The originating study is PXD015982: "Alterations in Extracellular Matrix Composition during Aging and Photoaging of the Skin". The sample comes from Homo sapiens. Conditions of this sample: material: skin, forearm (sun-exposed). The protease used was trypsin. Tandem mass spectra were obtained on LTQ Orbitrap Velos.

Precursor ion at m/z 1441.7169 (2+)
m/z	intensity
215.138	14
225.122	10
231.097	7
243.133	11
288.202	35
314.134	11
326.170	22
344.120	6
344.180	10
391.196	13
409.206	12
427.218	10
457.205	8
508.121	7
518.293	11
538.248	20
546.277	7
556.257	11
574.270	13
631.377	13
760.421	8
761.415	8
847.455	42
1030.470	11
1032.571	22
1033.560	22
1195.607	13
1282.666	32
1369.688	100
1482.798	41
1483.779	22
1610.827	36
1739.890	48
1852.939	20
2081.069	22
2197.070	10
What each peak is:
y2 +LR	288.202
y4 +TE	518.293
y5 +I	631.377
y6 +E	760.421
y7 +S	847.455
y8 +K(+57.02)	1032.571
y10 +SY	1282.666
y11 +S	1369.688
y12 +I	1482.798
y13 +Q	1610.827
y14 +E	1739.890
y15 +I	1852.939
y17 +NN	2081.069
b2 +EL	243.133
b3 +T	344.180
b5 +TE	574.270
b9	1030.470
b2-H2O	225.122
b3-H2O	326.170
b4-H2O	427.218
b5-H2O	556.257
a2	215.138
a5	546.277
int(TE)	231.097
int(DNN)	344.120
int(IDNN)	457.205
Leading candidate: ELTTEIDNNIEQISSYK(+57.02)SEITELR
Match probability: 0.90
Elemental formula: C122H200N32O48
Monoisotopic mass: 2881.4193 Da
Cleavages seen: 16 of 23
Source protein: Keratin, type I cytoskeletal 10 (KRT10, P13645)
Location: 346-369
Protein's organism: Homo sapiens
Precursor neutral mass: 2881.419 Da